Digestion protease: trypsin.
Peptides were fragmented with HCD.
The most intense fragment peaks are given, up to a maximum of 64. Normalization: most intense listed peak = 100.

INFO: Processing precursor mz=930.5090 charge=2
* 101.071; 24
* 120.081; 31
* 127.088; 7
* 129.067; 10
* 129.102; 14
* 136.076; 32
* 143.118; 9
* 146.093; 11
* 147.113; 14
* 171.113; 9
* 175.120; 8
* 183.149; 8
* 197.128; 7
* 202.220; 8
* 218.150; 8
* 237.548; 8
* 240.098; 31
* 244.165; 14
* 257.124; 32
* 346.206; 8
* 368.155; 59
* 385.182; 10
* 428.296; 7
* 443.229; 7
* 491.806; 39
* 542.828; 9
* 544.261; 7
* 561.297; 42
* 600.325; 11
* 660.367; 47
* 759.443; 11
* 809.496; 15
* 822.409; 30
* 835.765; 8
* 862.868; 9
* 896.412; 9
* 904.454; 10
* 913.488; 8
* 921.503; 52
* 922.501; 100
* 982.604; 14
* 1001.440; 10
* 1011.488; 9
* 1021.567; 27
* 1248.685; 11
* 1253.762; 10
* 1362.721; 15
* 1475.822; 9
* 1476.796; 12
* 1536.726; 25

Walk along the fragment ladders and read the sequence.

For precursor m/z 930.5090 and charge 2+: neutral mass 1859.003 Da.

The y series goes from the C-terminus, and its starting value is water plus a proton (19.018):
y1 147.113: +128.095 = K
y2 218.150: +71.037 = A
y3 346.206: +128.056 = Q
y5 561.297: +215.091 = a gap (could be N + T, or Q + S, in either order)
y6 660.367: +99.070 = V
y7 759.443: +99.076 = V
y8 922.501: +163.058 = Y
y9 1021.567: +99.066 = V
y11 1248.685: +227.118 = a gap (could be L/I + N, or Q + V, in either order)
y12 1362.721: +114.036 = N
y13 1475.822: +113.101 = L/I
Difference between MH+ and the last y ion: 384.19 = residues not identified by this step

b ladder, starting at 1.007 for a proton, read from the N-terminus:
b2 257.124: +256.117 = maybe Q + Q
b3 385.182: +128.058 = Q

Combined: <gap 256.117>QLN<gap 227.118>VYVV<gap 215.091>QAK. These steps give only the mass of each gap. Each L may be isoleucine.

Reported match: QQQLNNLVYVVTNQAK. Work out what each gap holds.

256.117: QQ, 256.117 by calculation
227.118: NL, 227.127 by calculation
215.091: TN, 215.091 by calculation
The peptide's calculated mass is 1858.990 Da.

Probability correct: 0.99
Fragment annotation: 101.071 = a1, 129.102 = y1-H2O, 136.076 = imm. Y, 147.113 = y1, 218.150 = y2, 240.098 = b2-NH3, 257.124 = b2, 346.206 = y3, 368.155 = b3-NH3, 385.182 = b3, 443.229 = y4-NH3, 561.297 = y5, 660.367 = y6, 759.443 = y7, 822.409 = b7-NH3, 921.503 = prec-H2O++, 922.501 = y8, 1021.567 = y9, 1248.685 = y11, 1362.721 = y12, 1475.822 = y13